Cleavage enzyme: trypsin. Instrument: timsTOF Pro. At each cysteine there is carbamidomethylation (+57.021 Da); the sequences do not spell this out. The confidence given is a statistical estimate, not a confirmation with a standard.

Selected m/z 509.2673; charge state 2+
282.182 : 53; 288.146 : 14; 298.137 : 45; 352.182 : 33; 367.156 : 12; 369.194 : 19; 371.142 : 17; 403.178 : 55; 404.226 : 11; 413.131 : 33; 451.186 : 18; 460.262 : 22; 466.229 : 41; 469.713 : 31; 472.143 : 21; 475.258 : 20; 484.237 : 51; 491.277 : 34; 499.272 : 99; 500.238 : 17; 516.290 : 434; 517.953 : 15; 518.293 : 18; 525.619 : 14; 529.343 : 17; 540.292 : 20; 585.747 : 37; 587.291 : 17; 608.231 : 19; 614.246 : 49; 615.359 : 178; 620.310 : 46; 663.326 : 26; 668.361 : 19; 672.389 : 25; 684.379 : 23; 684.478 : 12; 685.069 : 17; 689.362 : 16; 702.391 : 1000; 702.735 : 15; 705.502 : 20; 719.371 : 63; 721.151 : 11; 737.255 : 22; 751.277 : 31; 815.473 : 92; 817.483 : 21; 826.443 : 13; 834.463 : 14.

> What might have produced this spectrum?
1) DSISVPMLR - near certain

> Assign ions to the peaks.
b_3-18 = 298.137 | b_4 = 403.178 | b_5-18 = 484.237 | y_4 = 516.290 | y_5 = 615.359 | y_6-18 = 684.379 | y_6 = 702.391 | y_7 = 815.473

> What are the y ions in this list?
y4, y5, y6 and y7.

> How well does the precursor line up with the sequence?
The computed m/z is 509.2735; the error is therefore -12.2 ppm.